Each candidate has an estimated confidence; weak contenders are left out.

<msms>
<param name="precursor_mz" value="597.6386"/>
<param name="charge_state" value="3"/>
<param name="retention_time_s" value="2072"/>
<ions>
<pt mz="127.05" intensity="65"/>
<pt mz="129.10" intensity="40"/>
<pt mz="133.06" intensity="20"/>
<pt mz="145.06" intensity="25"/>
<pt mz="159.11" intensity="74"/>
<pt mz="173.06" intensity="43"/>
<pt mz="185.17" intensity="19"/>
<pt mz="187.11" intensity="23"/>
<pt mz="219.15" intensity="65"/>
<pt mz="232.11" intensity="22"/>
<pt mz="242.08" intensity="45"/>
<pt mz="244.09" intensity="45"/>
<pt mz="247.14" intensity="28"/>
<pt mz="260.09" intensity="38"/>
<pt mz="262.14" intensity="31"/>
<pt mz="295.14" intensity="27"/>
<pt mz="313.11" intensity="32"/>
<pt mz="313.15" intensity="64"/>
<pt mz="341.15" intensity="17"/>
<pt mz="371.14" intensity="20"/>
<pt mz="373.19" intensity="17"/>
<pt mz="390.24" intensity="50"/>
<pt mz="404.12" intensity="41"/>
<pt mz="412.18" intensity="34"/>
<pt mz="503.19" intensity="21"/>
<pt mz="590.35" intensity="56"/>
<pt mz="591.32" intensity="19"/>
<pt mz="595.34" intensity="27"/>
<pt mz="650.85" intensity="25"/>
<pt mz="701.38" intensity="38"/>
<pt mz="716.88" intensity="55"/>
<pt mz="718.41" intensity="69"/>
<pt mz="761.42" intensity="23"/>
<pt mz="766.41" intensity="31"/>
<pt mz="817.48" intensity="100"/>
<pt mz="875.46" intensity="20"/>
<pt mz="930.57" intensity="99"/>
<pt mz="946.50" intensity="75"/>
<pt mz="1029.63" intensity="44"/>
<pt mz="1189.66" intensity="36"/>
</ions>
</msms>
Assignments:
y2 +DK	262.14
y3 +K	390.24
y5 +SI	590.35
y6 +Q	718.41
y7 +V	817.48
y8 +L	930.57
y9 +V	1029.63
y10 +C[+57.0215]	1189.66
y10(2+)	595.34
y12(2+) +DQ	716.88
y13(2+) +V	766.41
b2 +GD	173.06
b3 +S	260.09
y1-18	129.10
y3-17(2+)	187.11
y6-17	701.38
y11-17(2+)	650.85
b3-18	242.08
b4-18	341.15
a2	145.06
int. DQ	244.09
int. C[+57.0215]VL	373.19
int. DQC[+57.0215]	404.12
int. VDQC[+57.0215]	503.19
Best candidate: GDSVDQC[+57.0215]VLVQSIKDK, probability 99%
Theoretical neutral mass: 1789.8880 Da; Mass error: +3.3 ppm; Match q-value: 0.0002; Residues whose order the peaks leave open: G1-D2, D5-Q6, S12-I13, D15-K16

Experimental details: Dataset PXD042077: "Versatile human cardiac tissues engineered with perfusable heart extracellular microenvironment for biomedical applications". The origin of the sample is Sus scrofa domesticus. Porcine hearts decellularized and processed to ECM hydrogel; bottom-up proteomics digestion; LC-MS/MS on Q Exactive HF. Recorded for this sample: material: decellularized heart extracellular matrix hydrogel. The protein sample was treated with trypsin for digestion. Acquisition details: instrument Q Exactive HF, fragmentation HCD.